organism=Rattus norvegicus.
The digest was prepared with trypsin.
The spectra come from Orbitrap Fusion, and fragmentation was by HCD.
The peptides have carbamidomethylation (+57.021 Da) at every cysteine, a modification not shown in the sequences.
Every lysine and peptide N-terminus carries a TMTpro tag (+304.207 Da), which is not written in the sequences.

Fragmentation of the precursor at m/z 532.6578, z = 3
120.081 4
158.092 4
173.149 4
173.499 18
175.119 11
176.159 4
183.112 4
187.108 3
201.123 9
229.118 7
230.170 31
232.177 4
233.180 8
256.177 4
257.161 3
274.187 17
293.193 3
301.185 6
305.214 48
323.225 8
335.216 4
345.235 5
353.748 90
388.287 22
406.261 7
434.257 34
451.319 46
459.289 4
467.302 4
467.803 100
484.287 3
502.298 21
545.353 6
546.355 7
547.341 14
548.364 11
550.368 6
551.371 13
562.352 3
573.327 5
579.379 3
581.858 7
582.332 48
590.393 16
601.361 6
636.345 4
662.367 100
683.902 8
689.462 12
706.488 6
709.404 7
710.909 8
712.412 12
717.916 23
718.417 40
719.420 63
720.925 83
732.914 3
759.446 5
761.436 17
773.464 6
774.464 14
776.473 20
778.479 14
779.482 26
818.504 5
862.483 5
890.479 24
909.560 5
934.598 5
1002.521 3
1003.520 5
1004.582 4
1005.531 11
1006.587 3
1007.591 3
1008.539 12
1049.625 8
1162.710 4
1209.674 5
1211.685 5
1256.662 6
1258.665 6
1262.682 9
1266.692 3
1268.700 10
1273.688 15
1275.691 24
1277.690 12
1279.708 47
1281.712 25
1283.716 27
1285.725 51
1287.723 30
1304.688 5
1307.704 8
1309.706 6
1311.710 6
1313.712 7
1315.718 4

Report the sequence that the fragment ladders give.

The precursor m/z of 532.6578 at charge 3+ translates to a neutral mass of 1594.952 Da.

y ladder from the C-terminus, baseline water + proton = 19.018:
y1 451.319: +432.301 = K(+304.21)
y3 706.488: +255.169 = a gap that may be R + V (this step gives no order)
y5 934.598: +228.110 = a gap that may be D + L/I, or E + V, or M + P (this step gives no order)
y6 1049.625: +115.027 = D
y7 1162.710: +113.085 = L/I
MH+ - last y ion: 433.25 = E with the terminal +304.21

The b-ion series, read from the N-terminus, with a start of 1.007 (one proton):
b1 434.257: +433.250 = E with the terminal +304.21
b2 547.341: +113.084 = L/I
b3 662.367: +115.026 = D
b4 761.436: +99.069 = V
b5 890.479: +129.043 = E
Step from the last b ion to MH+ less water: 687.47 = an unresolved gap

What the steps support is ELDVE{255.169}K; they leave the rest open. I and L are not distinguished.

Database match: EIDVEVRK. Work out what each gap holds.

- VR: calculated 255.170, observed 255.169
Its calculated mass is 1594.954 Da, and the precursor gives 1594.952.

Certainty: 99%
Ion assignments: 451.319 is y1, 706.488 is y3, 353.748 is y3 2+, 934.598 is y5, 467.803 is y5 2+, 1049.625 is y6, 1162.710 is y7, 581.858 is y7 2+, 434.257 is b1, 547.341 is b2, 662.367 is b3, 761.436 is b4, 890.479 is b5, 573.327 is b7 2+, 590.393 is y2-NH3, 689.462 is y3-NH3, 345.235 is y3-NH3 2+, 818.504 is y4-NH3, 459.289 is y5-NH3 2+, 406.261 is a1, 862.483 is a5, 484.287 is internal-VEVR, 305.214 is whole tag